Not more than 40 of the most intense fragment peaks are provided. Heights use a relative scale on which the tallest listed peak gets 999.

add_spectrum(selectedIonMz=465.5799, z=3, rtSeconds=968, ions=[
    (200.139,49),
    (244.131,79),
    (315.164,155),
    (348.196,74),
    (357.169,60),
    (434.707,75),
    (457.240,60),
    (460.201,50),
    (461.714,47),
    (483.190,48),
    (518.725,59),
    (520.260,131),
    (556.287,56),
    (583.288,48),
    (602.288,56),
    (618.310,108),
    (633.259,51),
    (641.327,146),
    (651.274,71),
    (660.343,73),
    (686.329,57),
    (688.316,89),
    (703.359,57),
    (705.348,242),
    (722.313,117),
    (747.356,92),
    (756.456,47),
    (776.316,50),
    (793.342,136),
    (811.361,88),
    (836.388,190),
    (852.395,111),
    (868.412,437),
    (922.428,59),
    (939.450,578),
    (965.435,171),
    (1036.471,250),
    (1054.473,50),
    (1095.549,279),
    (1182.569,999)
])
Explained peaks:
y5 618.310
y6 705.348
y7 868.412
y7²⁺ 434.707
y8 939.450
y10 1095.549
y11 1182.569
y12²⁺ 641.327
y2-H2O 200.139
y6-NH3 688.316
y8-NH3 922.428
y8-NH3²⁺ 461.714
y11-NH3²⁺ 583.288
int SGVA 315.164
Ranking:
1. IVSGVAYSRDEAK (secure)
Chemical formula: C60H99N17O21; Theoretical neutral mass: 1393.7201 Da; Precursor mass error: -1.6 ppm; Matched intensity: 59%; Cleavages seen: 7 of 12; Species: Caulobacter vibrioides; Precursor neutral mass: 1393.718 Da; Residues whose order the peaks leave open: G4-V5, R9-K13

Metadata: Organism: Caulobacter vibrioides NA1000. Conditions of this sample: strain: NA1000; medium: PYE. Digestion was done with trypsin. Data acquired on timsTOF Pro.